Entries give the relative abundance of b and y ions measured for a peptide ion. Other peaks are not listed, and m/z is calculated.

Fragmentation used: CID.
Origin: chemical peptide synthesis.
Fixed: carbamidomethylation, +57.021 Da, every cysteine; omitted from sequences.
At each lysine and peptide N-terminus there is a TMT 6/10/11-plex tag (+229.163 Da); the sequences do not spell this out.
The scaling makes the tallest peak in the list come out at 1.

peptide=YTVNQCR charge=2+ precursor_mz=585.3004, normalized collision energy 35
[175.119, 0.120] y1, [335.150, 0.060] y2, [393.234, 0.520] b1, [463.208, 0.130] y3, [494.281, 0.600] b2, [593.350, 0.460] b3, [676.320, 0.270] y5, [707.393, 0.630] b4
[777.367, 1.000] y6, [835.451, 0.610] b5, [995.482, 0.470] b6

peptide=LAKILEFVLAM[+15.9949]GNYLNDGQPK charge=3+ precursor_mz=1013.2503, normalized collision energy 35
[376.276, 0.020] y1, [473.328, 0.360] y2, [499.362, 0.010] b5++, [563.884, 0.030] b6++, [601.387, 0.010] y3, [637.418, 0.090] b7++, [658.409, 0.100] y4, [686.952, 0.150] b8++
[741.366, 0.010] y11++, [743.494, 0.140] b9++, [773.435, 0.060] y5, [776.885, 0.020] y12++, [779.013, 0.140] b10++, [833.427, 0.010] y13++, [852.530, 0.090] b11++, [881.041, 0.060] b12++
[884.633, 0.010] b4, [887.478, 0.120] y6, [938.063, 0.080] b13++, [997.717, 0.020] b5, [1000.562, 0.060] y7, [1019.594, 0.080] b14++, [1021.017, 0.010] y16++, [1076.136, 0.170] b15++
[1077.559, 0.020] y17++, [1126.760, 0.020] b6, [1133.158, 0.090] b16++, [1134.101, 0.020] y18++, [1163.626, 0.040] y8, [1190.671, 0.160] b17++, [1219.182, 0.050] b18++, [1273.828, 0.030] b7
[1277.669, 0.030] y9, [1283.211, 1.000] b19++, [1331.738, 0.010] b20++, [1334.690, 0.070] y10, [1372.897, 0.050] b8, [1481.726, 0.040] y11, [1485.981, 0.060] b9, [1552.763, 0.040] y12
[1557.018, 0.050] b10, [1665.847, 0.020] y13, [1704.053, 0.020] b11

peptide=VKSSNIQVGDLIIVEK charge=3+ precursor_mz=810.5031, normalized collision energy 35
[329.239, 0.063] b1, [359.239, 0.222] y4++, [376.276, 0.778] y1, [430.784, 0.048] b4++, [472.323, 0.016] y6++, [487.805, 0.079] b5++, [505.318, 0.206] y2, [529.837, 0.159] y7++
[544.347, 0.127] b6++, [558.347, 0.063] y8++, [604.387, 0.317] y3, [607.882, 0.016] y9++, [608.377, 0.349] b7++, [657.911, 0.206] b8++, [686.497, 0.127] b2, [717.471, 0.413] y4
[728.453, 0.063] y11++, [743.935, 1.000] b10++, [773.529, 0.159] b3, [785.474, 0.079] y12++, [800.477, 0.413] b11++, [830.555, 0.254] y5, [857.019, 0.444] b12++, [872.506, 0.016] y14++
[913.561, 0.270] b13++, [943.639, 0.095] y6, [963.095, 0.254] b14++, [974.604, 0.032] b5, [1027.617, 0.270] b15++, [1051.135, 0.127] y15++, [1058.666, 0.063] y7, [1087.688, 0.032] b6
[1115.687, 0.143] y8, [1214.756, 0.032] y9, [1215.746, 0.048] b7, [1314.815, 0.032] b8, [1342.814, 0.048] y10, [1371.836, 0.048] b9, [1455.898, 0.032] y11, [1599.947, 0.016] b11

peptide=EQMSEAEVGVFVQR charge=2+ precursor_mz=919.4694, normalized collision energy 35
[303.178, 0.050] y2, [359.213, 0.330] b1, [402.246, 0.100] y3, [487.271, 0.480] b2, [502.780, 0.020] y9++, [549.314, 0.270] y4, [618.312, 0.330] b3, [648.383, 0.080] y5
[676.337, 0.020] y12++, [705.404, 0.740] y6, [740.367, 0.020] y13++, [804.473, 0.870] y7, [834.386, 0.630] b5, [905.424, 0.270] b6, [933.515, 0.210] y8, [1004.552, 0.730] y9
[1034.466, 1.000] b7, [1133.595, 0.700] y10, [1190.556, 0.340] b9, [1220.627, 0.600] y11, [1289.625, 0.520] b10, [1351.667, 0.410] y12, [1436.693, 0.170] b11, [1479.726, 0.440] y13
[1535.761, 0.170] b12, [1663.820, 0.210] b13

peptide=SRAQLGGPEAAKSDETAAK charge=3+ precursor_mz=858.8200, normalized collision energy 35
[376.276, 0.080] y1, [447.313, 0.060] y2, [473.303, 0.040] b2, [498.793, 0.010] b8++, [518.350, 0.040] y3, [544.340, 0.020] b3, [563.314, 0.050] b9++, [598.833, 0.020] b10++
[619.398, 0.110] y4, [634.351, 0.020] b11++, [654.382, 0.050] y8++, [672.399, 0.030] b4, [689.901, 0.030] y9++, [725.419, 0.140] y10++, [748.440, 0.360] y5, [785.483, 0.040] b5
[789.941, 0.010] y11++, [812.980, 0.130] b12++, [838.467, 0.090] y12++, [842.505, 0.050] b6, [863.467, 0.010] y6, [866.978, 0.020] y13++, [895.488, 0.080] y14++, [899.526, 0.030] b7
[914.010, 1.000] b14++, [950.499, 0.110] y7, [952.030, 0.080] y15++, [978.531, 0.110] b15++, [1016.060, 0.020] y16++, [1029.055, 0.060] b16++, [1051.578, 0.090] y17++, [1064.574, 0.050] b17++
[1100.092, 0.110] b18++, [1125.621, 0.110] b9, [1129.629, 0.010] y18++, [1196.658, 0.030] b10, [1267.696, 0.030] b11, [1307.757, 0.020] y8, [1378.794, 0.010] y9, [1449.831, 0.010] y10
[1827.012, 0.010] b14

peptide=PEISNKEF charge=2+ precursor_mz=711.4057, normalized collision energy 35
[427.234, 0.010] y5++, [456.266, 0.490] b2, [483.777, 0.010] y6++, [548.298, 0.010] y7++, [564.345, 0.440] b6++, [569.350, 0.200] b3, [628.866, 1.000] b7++, [652.387, 0.150] y3
[656.382, 0.100] b4, [766.430, 0.120] y4, [770.425, 0.080] b5, [853.462, 0.410] y5, [966.546, 0.400] y6, [1095.588, 0.060] y7

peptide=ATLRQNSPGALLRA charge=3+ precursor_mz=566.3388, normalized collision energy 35
[301.207, 0.025] b1, [336.224, 0.150] b4++, [349.221, 0.075] y7++, [359.240, 0.025] y3, [392.737, 0.025] y8++, [400.253, 0.050] b5++, [402.255, 0.100] b2, [457.274, 0.125] b6++
[472.324, 0.050] y4, [500.790, 0.200] b7++, [513.788, 0.050] y10++, [515.339, 0.125] b3, [543.361, 1.000] y5, [549.317, 0.075] b8++, [577.828, 0.075] b9++, [591.839, 0.025] y11++
[600.383, 0.125] y6, [613.346, 0.475] b10++, [648.381, 0.050] y12++, [669.888, 0.725] b11++, [671.440, 0.175] b4, [697.436, 0.425] y7, [698.905, 0.275] y13++, [726.430, 0.300] b12++
[784.468, 0.125] y8, [898.510, 0.050] y9, [1026.569, 0.075] y10